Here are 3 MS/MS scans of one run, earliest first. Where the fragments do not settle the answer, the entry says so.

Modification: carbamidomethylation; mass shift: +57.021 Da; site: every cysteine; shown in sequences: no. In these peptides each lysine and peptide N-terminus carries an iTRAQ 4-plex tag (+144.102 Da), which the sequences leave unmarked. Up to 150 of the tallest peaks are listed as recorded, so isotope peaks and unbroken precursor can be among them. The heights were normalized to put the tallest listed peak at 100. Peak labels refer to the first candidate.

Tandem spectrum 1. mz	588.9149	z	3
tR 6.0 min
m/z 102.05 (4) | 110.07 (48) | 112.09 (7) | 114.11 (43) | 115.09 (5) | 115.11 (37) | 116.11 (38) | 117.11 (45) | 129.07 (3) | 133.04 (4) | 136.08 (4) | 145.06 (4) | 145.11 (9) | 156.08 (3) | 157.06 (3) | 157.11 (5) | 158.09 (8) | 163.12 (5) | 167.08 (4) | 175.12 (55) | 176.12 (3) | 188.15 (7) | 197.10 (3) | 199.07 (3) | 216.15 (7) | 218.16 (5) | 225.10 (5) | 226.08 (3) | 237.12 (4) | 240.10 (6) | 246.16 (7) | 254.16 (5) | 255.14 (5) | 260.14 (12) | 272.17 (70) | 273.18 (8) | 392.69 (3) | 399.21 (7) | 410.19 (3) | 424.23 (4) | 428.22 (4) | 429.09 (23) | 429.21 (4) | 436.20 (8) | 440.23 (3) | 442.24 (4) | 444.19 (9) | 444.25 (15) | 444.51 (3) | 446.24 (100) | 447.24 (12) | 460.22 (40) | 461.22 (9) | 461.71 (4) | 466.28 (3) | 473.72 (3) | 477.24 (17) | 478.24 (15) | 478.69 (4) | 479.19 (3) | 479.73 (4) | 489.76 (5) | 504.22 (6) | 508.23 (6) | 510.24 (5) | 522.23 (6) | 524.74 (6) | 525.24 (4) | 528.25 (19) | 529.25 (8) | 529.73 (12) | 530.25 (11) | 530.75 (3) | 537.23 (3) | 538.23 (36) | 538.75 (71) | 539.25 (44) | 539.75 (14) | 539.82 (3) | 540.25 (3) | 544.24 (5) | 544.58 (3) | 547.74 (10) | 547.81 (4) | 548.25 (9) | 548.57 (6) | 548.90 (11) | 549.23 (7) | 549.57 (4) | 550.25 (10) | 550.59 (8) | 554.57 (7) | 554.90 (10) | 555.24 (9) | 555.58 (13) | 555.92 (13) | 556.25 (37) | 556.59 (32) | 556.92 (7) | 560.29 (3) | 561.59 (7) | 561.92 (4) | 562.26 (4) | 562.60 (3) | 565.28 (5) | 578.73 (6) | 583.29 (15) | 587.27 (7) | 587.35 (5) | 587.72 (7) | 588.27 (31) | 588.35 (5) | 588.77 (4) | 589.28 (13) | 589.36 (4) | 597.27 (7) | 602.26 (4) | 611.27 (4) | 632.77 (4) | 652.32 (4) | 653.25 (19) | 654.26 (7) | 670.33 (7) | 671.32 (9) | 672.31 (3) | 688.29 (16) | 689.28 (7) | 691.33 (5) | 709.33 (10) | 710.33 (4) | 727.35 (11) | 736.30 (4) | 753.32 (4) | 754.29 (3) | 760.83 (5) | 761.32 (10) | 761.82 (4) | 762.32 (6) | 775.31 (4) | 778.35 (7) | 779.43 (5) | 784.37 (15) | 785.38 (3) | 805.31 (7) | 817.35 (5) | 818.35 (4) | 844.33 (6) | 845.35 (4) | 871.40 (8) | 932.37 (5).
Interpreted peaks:
y1 +R	175.12
y4 +PSS	446.24
y5 +H	583.29
y6 +S	670.33
y7 +G	727.35
y8 +G	784.37
y8^2+	392.69
y9 +S	871.40
y9^2+	436.20
y11^2+ +GS	508.23
b1 +T	246.16
y1-H2O	157.11
y1-NH3	158.09
y4-H2O	428.22
y4-NH3	429.21
b4-H3PO4	565.28
b6-H3PO4	709.33
b12-H3PO4^2+	611.27
a1	218.16
prec-H3PO4^3+	556.25
H immonium	110.07
R-NH3 immonium	112.09
Y immonium	136.08
whole tag	145.11
reporter	114.11
reporter	115.11
reporter	116.11
reporter	117.11
y1 iso1	176.12
y4 iso1	447.24
prec-H3PO4^3+ iso1	556.59
prec-H3PO4^3+ iso2	556.92
b6-H3PO4 iso1	710.33
y8 iso1	785.38
Suggested sequence: TYSS[Phospho]SGSSGGSHPSSR (uncertain, 45%); TYS[Phospho]SSGSSGGSHPSSR (uncertain, 45%); TYSSS[Phospho]GSSGGSHPSSR (outside chance, 5%)

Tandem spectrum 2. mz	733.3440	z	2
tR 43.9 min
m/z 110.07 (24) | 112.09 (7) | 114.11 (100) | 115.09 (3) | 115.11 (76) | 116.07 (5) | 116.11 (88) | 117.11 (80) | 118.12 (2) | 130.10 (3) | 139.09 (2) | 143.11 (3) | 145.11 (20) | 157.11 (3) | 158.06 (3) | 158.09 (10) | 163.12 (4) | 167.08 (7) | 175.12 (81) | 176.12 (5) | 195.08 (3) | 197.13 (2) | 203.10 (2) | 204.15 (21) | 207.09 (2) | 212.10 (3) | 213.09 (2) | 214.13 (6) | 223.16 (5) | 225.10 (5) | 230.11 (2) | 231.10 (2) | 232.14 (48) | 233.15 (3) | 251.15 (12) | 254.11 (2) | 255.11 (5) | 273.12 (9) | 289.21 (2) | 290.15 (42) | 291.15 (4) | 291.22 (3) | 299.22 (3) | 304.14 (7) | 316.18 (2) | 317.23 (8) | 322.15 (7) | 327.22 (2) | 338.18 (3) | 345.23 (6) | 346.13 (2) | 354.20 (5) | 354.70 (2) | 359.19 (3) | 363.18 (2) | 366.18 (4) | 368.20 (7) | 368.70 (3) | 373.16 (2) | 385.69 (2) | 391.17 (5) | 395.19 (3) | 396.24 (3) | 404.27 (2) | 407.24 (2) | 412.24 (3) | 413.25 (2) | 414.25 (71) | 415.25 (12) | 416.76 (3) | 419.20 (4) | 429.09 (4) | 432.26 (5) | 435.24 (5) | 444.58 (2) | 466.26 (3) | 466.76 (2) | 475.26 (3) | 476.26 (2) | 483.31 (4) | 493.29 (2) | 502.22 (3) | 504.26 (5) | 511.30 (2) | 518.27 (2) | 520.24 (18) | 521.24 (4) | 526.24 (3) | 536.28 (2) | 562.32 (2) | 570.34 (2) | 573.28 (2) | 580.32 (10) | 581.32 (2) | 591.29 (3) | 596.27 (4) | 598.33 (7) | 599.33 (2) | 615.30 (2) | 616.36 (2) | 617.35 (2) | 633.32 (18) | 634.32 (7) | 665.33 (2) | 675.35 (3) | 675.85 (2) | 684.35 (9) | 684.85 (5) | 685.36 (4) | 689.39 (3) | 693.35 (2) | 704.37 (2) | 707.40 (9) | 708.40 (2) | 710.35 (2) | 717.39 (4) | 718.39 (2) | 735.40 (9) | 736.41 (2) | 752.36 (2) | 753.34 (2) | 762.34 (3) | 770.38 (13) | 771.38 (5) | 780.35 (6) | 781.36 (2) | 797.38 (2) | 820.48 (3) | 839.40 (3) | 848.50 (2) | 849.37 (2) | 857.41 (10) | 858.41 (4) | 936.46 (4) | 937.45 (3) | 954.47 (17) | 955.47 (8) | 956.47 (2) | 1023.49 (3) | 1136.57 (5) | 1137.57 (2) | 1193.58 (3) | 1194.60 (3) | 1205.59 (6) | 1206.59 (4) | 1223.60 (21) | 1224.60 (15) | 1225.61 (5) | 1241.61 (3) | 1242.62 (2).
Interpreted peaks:
y1 +R	175.12
y2 +D	290.15
y4 +TE	520.24
y5 +L	633.32
y6 +H	770.38
y6^2+	385.69
y7 +S	857.41
y8 +P	954.47
b1 +S	232.14
b2 +L	345.23
y1-H2O	157.11
y1-NH3	158.09
y2-NH3	273.12
y4-H2O	502.22
y5-H2O	615.30
y7-H2O	839.40
y8-H2O	936.46
y9-H3PO4	1023.49
y10-H3PO4	1136.57
b2-H2O	327.22
b3-H3PO4	414.25
b4-H3PO4	511.30
b5-H3PO4	598.33
b6-H3PO4	735.40
b6-H3PO4^2+	368.20
b8-H3PO4^2+	475.26
a1	204.15
a2	317.23
prec-H3PO4^2+	684.35
int TE-CO	203.10
int SH-H2O	207.09
int TE-H2O	213.09
int HL-CO	223.16
int SH	225.10
int TE	231.10
int HL	251.15
int PSH-H2O	304.14
int PSH	322.15
int SHL	338.18
int TED	346.13
int PSHL	435.24
int PSHLT	536.28
int PSHLTE	665.33
H immonium	110.07
R-NH3 immonium	112.09
whole tag	145.11
reporter	114.11
reporter	115.11
reporter	116.11
reporter	117.11
reporter iso1	118.12
y1 iso1	176.12
b1 iso1	233.15
y2 iso1	291.15
b6-H3PO4^2+ iso1	368.70
b3-H3PO4 iso1	415.25
y4 iso1	521.24
b5-H3PO4 iso1	599.33
y5 iso1	634.32
prec-H3PO4^2+ iso1	684.85
prec-H3PO4^2+ iso2	685.36
b6-H3PO4 iso1	736.41
y6 iso1	771.38
y7 iso1	858.41
y8-H2O iso1	937.45
y8 iso1	955.47
y8 iso2	956.47
y10-H3PO4 iso1	1137.57
Suggested sequence: SLS[Phospho]PSHLTEDR (probable, 95%)

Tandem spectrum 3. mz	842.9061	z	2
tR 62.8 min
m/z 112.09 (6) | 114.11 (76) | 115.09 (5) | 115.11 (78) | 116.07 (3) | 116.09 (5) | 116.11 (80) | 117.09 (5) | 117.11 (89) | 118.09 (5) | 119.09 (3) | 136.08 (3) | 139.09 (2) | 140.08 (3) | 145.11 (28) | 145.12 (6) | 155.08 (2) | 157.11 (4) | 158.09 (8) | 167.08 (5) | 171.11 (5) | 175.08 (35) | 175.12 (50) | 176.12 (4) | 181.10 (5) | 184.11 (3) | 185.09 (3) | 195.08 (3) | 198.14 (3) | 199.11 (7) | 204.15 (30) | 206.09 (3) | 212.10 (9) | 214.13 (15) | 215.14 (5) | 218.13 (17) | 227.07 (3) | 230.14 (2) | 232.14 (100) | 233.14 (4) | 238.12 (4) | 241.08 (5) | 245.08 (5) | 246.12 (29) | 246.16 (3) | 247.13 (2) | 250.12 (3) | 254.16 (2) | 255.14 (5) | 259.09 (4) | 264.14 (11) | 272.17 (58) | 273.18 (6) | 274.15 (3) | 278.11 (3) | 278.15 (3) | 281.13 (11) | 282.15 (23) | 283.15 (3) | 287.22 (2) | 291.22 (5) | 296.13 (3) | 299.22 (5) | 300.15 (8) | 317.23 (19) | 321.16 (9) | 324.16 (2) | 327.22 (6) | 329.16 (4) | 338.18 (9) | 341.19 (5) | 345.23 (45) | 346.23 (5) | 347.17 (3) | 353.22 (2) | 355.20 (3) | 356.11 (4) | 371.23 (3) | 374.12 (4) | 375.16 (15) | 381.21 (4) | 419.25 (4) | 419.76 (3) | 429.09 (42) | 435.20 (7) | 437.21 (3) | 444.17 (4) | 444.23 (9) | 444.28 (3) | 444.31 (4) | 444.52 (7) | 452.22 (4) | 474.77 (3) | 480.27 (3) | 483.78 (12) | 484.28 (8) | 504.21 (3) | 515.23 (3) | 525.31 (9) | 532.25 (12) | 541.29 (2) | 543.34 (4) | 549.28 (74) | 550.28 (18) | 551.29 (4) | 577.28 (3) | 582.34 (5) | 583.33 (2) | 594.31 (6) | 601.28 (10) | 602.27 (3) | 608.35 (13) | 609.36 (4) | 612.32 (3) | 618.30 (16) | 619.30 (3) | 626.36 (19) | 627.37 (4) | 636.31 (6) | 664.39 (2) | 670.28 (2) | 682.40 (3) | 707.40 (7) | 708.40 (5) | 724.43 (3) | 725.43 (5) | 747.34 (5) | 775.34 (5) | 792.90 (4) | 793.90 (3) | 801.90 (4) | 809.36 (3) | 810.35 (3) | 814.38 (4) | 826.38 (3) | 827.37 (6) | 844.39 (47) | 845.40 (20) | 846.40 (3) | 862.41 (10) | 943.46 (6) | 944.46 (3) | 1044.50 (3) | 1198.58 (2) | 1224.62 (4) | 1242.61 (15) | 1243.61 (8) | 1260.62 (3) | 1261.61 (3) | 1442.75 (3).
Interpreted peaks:
y1 +R	175.12
y2 +Y	338.18
y3 +N	452.22
y4 +P	549.28
y5 +S	636.31
y7 +PE	862.41
b1 +S	232.14
b2 +L	345.23
y1-H2O	157.11
y1-NH3	158.09
y2-NH3	321.16
y3-NH3	435.20
y4-NH3	532.25
y5-H2O	618.30
y6-H2O	747.34
y8-H2O	943.46
y9-H3PO4	1044.50
y11-H3PO4	1242.61
b2-H2O	327.22
b4-H2O	525.31
b5-H3PO4	626.36
b6-H3PO4	725.43
a1	204.15
a2	317.23
int SP-H2O	167.08
int PT-CO	171.11
int PT-H2O	181.10
int PN-CO	184.11
int SP	185.09
int PT	199.11
int PN	212.10
int NY-CO	250.12
int NY	278.11
int PNY	375.16
R-NH3 immonium	112.09
Y immonium	136.08
whole tag	145.11
reporter	114.11
reporter	115.11
reporter	116.11
reporter	117.11
y1 iso1	176.12
b1 iso1	233.14
b2 iso1	346.23
y4 iso1	550.28
y4 iso2	551.29
y5-H2O iso1	619.30
b5-H3PO4 iso1	627.37
y8-H2O iso1	944.46
y11-H3PO4 iso1	1243.61
Suggested sequence: SLPTT[Phospho]VPESPNYR (uncertain, 60%); SLPTTVPES[Phospho]PNYR (outside chance, 35%)

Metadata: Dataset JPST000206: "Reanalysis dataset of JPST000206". Sample from Homo sapiens. Quantitative phosphoproteomics comparing a metastatic clone of the colorectal cancer cell line HCT116 with its non-metastatic parent clone. Recorded for this sample: strain: HCT116; material: cells; extract: IMAC phosphopeptide enrichment; itraq mix: metastatic clone (116, 117) and non-metastatic parent clone (114, 115). For digestion, trypsin was used. Instrument: LTQ Orbitrap Velos.